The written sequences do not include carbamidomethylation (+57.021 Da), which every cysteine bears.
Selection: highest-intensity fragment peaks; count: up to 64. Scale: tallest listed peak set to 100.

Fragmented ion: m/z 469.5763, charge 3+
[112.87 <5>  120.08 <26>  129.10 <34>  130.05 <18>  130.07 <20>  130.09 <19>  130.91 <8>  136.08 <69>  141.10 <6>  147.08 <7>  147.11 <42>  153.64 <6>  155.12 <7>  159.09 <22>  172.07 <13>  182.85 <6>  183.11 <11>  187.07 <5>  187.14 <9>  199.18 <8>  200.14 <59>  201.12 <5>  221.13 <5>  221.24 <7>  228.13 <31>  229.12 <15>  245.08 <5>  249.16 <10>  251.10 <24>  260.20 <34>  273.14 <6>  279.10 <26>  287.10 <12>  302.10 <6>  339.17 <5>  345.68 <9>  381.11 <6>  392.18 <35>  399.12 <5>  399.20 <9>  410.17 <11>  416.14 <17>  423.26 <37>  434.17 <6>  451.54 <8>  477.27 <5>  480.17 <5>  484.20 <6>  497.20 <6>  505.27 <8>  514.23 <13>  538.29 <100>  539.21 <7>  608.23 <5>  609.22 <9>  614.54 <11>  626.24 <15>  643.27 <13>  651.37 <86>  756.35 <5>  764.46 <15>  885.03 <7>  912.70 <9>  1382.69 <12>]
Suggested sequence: NINGDELIDYLK [secure, 99%]
PTMs: none
Precursor error: -1.3 ppm
Backbone bonds with an ion: 9 of 11
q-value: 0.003
Taxon: Saccharomyces cerevisiae
Neutral mass: 1405.707 Da
Order not shown by the fragments: N1-I2, N3-G4
Peak annotations: 129.10 [y1-H2O+], 130.09 [y1-NH3+], 136.08 [immonium Y], 147.11 [y1+], 172.07 [int. NG], 200.14 [a2+], 201.12 [int. ID-CO], 228.13 [b2+], 229.12 [int. ID], 245.08 [int. DE], 251.10 [int. DY-CO], 260.20 [y2+], 279.10 [int. DY], 287.10 [int. NGD], 302.10 [int. GDE], 392.18 [int. IDY], 399.20 [b4+], 416.14 [int. NGDE], 423.26 [y3+], 497.20 [b5-NH3+], 505.27 [int. LIDY], 514.23 [b5+], 538.29 [y4+], 626.24 [b6-NH3+], 643.27 [b6+], 651.37 [y5+], 756.35 [b7+], 764.46 [y6+]

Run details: In terms of species, the sample is from Saccharomyces cerevisiae. Sample details: material: affinity-purified protein complexes from cell lysate; medium: YPD rich medium; time: grown to OD600 1.0; extract: anti-FLAG or IgG bead affinity purification, on-bead trypsin digest. Protein cleavage by trypsin. Acquired on Q Exactive HF with HCD.